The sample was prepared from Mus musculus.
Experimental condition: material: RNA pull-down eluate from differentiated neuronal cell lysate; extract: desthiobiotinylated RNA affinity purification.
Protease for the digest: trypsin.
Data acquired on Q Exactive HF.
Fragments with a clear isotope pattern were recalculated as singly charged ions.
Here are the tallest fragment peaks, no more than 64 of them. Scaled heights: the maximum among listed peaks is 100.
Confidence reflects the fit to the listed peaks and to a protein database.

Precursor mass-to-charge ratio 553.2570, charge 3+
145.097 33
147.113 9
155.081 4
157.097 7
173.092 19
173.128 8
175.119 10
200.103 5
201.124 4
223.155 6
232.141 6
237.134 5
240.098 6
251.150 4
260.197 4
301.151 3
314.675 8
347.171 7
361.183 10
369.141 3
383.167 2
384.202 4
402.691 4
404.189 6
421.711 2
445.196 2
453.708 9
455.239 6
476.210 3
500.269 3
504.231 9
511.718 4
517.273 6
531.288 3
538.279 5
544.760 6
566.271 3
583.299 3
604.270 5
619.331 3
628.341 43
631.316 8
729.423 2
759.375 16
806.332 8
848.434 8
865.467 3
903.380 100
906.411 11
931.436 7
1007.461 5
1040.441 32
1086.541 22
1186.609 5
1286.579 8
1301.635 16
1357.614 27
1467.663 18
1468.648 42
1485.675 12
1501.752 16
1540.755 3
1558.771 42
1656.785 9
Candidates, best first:
- TAQAFVHPSDQDEGR (confidence 99%)
Mods: none
Theoretical neutral mass: 1656.7492 Da
Bonds covered: 11 of 14
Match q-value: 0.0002
From protein: tRNA (guanine(6)-N(2))-methyltransferase THUMP3 (Thumpd3, P97770)
Organism: Mus musculus
Observed mass: 1656.749 Da
Residues whose order the peaks leave open: T1-A2, F5-V6, S9-D10
Marked peaks:
145.097  a2
155.081  b2-H2O
173.092  b2
175.119  y1
200.103  AQ internal
232.141  y2
237.134  VH internal
301.151  b3
347.171  QAF internal
361.183  y3
384.202  FVH internal
455.239  AFVH internal
476.210  y4
511.718  y9-H2O²⁺
604.270  y5
806.332  y7
903.380  y8
1040.441  y9
1286.579  y11
1357.614  y12
1467.663  y13-H2O
1468.648  y13-NH3
1485.675  y13